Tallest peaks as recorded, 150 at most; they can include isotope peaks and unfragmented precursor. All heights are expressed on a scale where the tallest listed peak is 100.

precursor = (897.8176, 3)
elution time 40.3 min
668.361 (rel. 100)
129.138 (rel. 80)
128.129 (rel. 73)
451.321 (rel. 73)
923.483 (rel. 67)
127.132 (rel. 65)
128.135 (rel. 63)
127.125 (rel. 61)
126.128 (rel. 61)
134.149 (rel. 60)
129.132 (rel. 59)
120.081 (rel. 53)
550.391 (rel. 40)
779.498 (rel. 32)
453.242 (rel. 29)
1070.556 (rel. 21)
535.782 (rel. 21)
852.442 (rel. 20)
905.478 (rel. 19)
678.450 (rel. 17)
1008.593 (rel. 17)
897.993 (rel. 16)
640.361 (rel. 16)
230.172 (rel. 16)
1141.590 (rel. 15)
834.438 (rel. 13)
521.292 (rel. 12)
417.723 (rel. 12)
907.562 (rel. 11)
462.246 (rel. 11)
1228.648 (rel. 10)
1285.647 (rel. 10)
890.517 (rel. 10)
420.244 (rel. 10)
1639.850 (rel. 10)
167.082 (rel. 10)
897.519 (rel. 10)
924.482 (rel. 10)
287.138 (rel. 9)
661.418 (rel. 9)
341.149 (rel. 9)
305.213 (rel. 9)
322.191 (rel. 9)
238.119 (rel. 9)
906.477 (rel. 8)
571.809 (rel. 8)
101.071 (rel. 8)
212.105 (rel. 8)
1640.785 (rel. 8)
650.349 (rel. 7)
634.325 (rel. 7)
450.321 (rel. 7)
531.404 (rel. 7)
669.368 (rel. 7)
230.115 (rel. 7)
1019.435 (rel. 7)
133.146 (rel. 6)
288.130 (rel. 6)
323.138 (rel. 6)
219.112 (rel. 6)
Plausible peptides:
#1 (+304.21)-DTFPSAFASGAAQQTQTQVK(+304.21)	0.99
PTMs: a TMTpro tag on the N-terminus and a TMTpro tag on K20
Elemental formula: C106[13C]14H189N27[15N]4O38
Calculated mass: 2690.4161 Da
Precursor error: +5.5 ppm
Cleavages seen: 14 of 19
From protein: Synergin gamma (Synrg, Q5SV85)
Location: 584-603
Organism: Mus musculus
Neutral mass: 2690.431 Da
Order taken from the database: P4-S5, S9-G10, A11-Q14
Fragment ions: 101.071 immonium Q, 120.081 immonium F, 126.128 tag reporter, 127.125 tag reporter, 127.132 tag reporter, 128.129 tag reporter, 128.135 tag reporter, 129.132 tag reporter, 129.138 tag reporter, 133.146 tag reporter, 134.149 tag reporter, 212.105 QT-H2O internal, 219.112 AF internal, 230.115 QT internal, 287.138 ASGA internal, 420.244 b1, 451.321 y1, 521.292 b2, 550.391 y2, 640.361 a3, 650.349 b3-H2O, 661.418 y3-NH3, 668.361 b3, 669.368 b3 iso1, 678.450 y3, 779.498 y4, 834.438 b5-H2O, 852.442 b5, 905.478 b6-H2O, 906.477 b6-H2O iso1, 907.562 y5, 923.483 b6, 924.482 b6 iso1, 1008.593 y6, 1070.556 b7, 1141.590 b8, 1285.647 b10

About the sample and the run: This sample is of Mus musculus origin. For digestion, trypsin was used. Instrument: Orbitrap Fusion Lumos.